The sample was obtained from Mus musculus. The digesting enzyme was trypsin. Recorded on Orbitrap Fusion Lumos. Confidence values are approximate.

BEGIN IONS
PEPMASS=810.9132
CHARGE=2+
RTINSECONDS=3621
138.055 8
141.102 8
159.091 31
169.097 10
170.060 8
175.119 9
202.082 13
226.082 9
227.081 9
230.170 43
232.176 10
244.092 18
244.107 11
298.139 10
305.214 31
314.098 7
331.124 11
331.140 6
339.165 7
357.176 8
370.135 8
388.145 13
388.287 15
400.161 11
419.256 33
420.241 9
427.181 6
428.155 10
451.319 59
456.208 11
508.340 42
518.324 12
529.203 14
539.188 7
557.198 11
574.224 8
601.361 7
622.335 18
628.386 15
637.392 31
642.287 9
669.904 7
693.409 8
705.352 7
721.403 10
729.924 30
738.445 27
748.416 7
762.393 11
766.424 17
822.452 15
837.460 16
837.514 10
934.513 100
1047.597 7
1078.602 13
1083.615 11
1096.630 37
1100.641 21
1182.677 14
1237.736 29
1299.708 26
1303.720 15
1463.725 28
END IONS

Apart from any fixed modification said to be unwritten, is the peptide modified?
Yes: a TMTpro tag on K12.

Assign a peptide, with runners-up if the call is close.
WGSNELPAEEGK(tmtpro)
Probability correct: 0.99
Lower-ranked matches: n/a

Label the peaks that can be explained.
159.091 immonium W; 244.107 b2; 298.139 internal PAE; 305.214 whole tag; 331.124 internal SNE; 331.140 b3; 339.165 internal NEL-H2O; 357.176 internal NEL; 388.145 internal GSNE; 427.181 internal PAEE; 428.155 b4-NH3; 451.319 y1; 508.340 y2; 557.198 b5-NH3; 574.224 b5; 748.416 y4-H2O; 766.424 y4; 837.460 y5; 934.513 y6; 1047.597 y7